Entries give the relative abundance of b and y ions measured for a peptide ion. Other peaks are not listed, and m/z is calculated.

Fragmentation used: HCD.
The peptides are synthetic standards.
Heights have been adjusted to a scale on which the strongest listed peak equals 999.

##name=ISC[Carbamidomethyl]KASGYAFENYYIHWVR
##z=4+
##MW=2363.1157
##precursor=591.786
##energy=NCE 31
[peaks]
175.119 [387] <y1>
201.123 [428] <b2>
245.128 [92] <b4^2>
274.187 [235] <y2>
299.166 [245] <y4^2>
355.708 [153] <y5^2>
361.154 [61] <b3>
434.205 [71] <b8^2>
437.240 [245] <y6^2>
460.267 [622] <y3>
469.724 [71] <b9^2>
476.235 [133] <y10^3>
518.772 [285] <y7^2>
560.286 [122] <b5>
575.793 [622] <y8^2>
597.326 [999] <y4>
640.315 [560] <y9^2>
647.318 [51] <b6>
668.664 [102] <y16^3>
704.340 [173] <b7>
710.410 [622] <y5>
713.849 [673] <y10^2>
722.007 [235] <y17^3>
746.332 [71] <b13^2>
749.367 [449] <y11^2>
751.018 [642] <y18^3>
859.410 [133] <y13^2>
867.403 [245] <b8>
873.473 [795] <y6>
902.926 [153] <y14^2>
938.440 [459] <b9>
1002.492 [133] <y16^2>
1036.536 [245] <y7>
1150.579 [224] <y8>
1279.622 [194] <y9>
1426.690 [51] <y10>

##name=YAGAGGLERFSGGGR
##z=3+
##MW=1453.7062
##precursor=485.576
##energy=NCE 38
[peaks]
175.119 [170] <y1>
232.140 [30] <y2>
235.108 [220] <b2>
289.162 [20] <y3>
292.129 [140] <b3>
346.183 [80] <y4>
368.696 [160] <y7^2>
433.215 [220] <y5>
489.759 [30] <y9^2>
518.270 [180] <y10^2>
546.781 [290] <y11^2>
580.284 [290] <y6>
582.299 [120] <y12^2>
610.810 [999] <y13^2>
646.329 [609] <y14^2>
736.385 [20] <y7>

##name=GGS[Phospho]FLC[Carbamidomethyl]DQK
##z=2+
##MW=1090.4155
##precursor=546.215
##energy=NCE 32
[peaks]
115.050 [50] <b2>
147.113 [170] <y1>
275.171 [310] <y2>
282.049 [100] <b3>
332.160 [60] <y5^2>
390.198 [230] <y3>
405.694 [10] <y6^2>
550.229 [999] <y4>
663.313 [909] <y5>
810.381 [260] <y6>

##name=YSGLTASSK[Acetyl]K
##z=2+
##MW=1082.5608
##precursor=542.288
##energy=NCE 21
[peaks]
147.113 [80] <y1>
251.103 [450] <b2>
308.124 [180] <b3>
317.218 [50] <y2>
332.187 [10] <y6^2>
404.250 [110] <y3>
417.240 [70] <y8^2>
421.208 [230] <b4>
460.756 [50] <y9^2>
491.282 [380] <y4>
522.256 [110] <b5>
562.320 [480] <y5>
593.293 [100] <b6>
663.367 [999] <y6>
680.325 [20] <b7>
776.451 [110] <y7>
833.473 [859] <y8>
920.505 [370] <y9>
937.463 [20] <b9>

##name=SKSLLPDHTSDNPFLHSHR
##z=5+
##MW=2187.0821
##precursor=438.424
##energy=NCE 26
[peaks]
175.119 [190] <y1>
200.109 [40] <y3^2>
216.134 [210] <b2>
265.171 [30] <b5^2>
268.638 [230] <y4^2>
298.496 [450] <y7^3>
303.166 [70] <b3>
312.178 [100] <y2>
325.180 [160] <y5^2>
398.714 [330] <y6^2>
399.210 [500] <y3>
416.250 [989] <b4>
447.241 [839] <y7^2>
483.232 [230] <y12^3>
504.262 [160] <y8^2>
521.575 [110] <y13^3>
529.334 [140] <b5>
536.269 [719] <y4>
553.926 [999] <y14^3>
561.776 [40] <y9^2>
591.293 [220] <b11^2>
605.292 [130] <y10^2>
648.315 [150] <b12^2>
649.353 [609] <y5>
655.815 [170] <y11^2>
724.345 [90] <y12^2>
781.858 [30] <y13^2>
796.421 [120] <y6>
893.474 [40] <y7>

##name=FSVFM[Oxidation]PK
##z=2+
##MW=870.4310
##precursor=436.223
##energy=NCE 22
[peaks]
147.113 [50] <y1>
235.108 [589] <b2>
244.166 [230] <y2>
319.173 [130] <y5^2>
334.176 [40] <b3>
362.689 [30] <y6^2>
391.201 [110] <y3>
538.269 [619] <y4>
628.280 [20] <b5>
637.338 [999] <y5>
724.370 [719] <y6>